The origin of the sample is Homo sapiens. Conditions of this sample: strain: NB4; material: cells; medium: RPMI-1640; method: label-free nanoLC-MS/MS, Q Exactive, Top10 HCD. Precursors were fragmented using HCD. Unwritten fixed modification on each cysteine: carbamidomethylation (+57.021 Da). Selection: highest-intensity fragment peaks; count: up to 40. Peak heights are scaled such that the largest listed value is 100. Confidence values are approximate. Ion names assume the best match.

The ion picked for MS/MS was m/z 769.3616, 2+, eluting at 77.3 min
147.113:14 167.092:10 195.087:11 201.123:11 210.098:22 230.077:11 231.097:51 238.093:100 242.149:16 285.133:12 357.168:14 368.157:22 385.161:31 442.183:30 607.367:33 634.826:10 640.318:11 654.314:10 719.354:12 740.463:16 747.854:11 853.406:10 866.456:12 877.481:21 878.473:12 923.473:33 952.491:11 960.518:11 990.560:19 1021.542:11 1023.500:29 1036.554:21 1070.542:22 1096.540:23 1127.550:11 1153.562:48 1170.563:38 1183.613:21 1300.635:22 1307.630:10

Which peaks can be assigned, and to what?
231.097: y2 +PD, 368.157: y3 +H, 1096.540: y10, 1153.562: y11 +G, 1300.635: y12 +F, 719.354: y13(2+) +H, 238.093: b2 +(+43.01)-GH, 385.161: b3 +F, 442.183: b4 +G, 1023.500: b10, 1170.563: b11 +F, 1307.630: b12 +H, 654.314: b12(2+), 210.098: a2, 357.168: a3, 285.133: int(HF)

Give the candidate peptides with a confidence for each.
(+43.01)-GHFGPINSVAFHPD
Match probability: 99%
Runners-up: none

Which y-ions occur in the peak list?
y2, y3, y10, y11, y12 and y13.

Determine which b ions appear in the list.
b2, b3, b4, b10, b11 and b12.